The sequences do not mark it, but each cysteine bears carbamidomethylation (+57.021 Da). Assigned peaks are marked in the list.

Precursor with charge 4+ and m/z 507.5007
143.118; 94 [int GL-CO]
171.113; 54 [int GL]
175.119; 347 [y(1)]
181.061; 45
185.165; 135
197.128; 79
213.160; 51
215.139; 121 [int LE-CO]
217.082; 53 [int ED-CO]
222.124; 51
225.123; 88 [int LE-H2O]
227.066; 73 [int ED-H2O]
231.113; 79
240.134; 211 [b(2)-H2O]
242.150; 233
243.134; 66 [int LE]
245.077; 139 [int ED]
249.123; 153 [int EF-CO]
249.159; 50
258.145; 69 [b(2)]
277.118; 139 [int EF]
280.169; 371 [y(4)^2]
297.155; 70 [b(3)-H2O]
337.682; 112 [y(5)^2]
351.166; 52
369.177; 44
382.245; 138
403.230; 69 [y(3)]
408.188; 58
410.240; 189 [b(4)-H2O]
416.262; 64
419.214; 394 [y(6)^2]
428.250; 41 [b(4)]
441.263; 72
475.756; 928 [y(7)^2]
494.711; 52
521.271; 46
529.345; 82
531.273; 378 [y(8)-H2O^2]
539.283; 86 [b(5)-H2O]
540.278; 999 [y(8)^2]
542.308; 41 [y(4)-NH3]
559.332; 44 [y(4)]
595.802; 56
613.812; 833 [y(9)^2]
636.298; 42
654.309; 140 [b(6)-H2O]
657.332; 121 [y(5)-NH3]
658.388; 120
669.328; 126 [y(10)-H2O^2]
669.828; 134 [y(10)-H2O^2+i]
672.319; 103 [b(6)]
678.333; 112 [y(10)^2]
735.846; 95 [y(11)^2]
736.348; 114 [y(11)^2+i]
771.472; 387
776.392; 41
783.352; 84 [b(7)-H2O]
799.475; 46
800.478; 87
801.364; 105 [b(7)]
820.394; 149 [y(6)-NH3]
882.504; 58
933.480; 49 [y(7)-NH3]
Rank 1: EKGLEDEFELYDRVER 99%
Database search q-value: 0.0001
Protein match: Citrate synthase (Cthe_3027, A3DJU4)
Protein positions: 356-371
Taxon: Acetivibrio thermocellus
Measured neutral mass: 2025.974 Da
Order not shown by the fragments: E1-K2, G3-L4, V14-E15

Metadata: The sample: organism: SEM1b microbial consortium (Ruminiclostridium thermocellum, Coprothermobacter proteolyticus, Methanothermobacter thermautotrophicus and others); material: cells from culture; medium: spruce cellulose medium; time: 23 h. Proteins were subjected to digestion with trypsin. Precursors were fragmented using HCD; instrument: Q Exactive.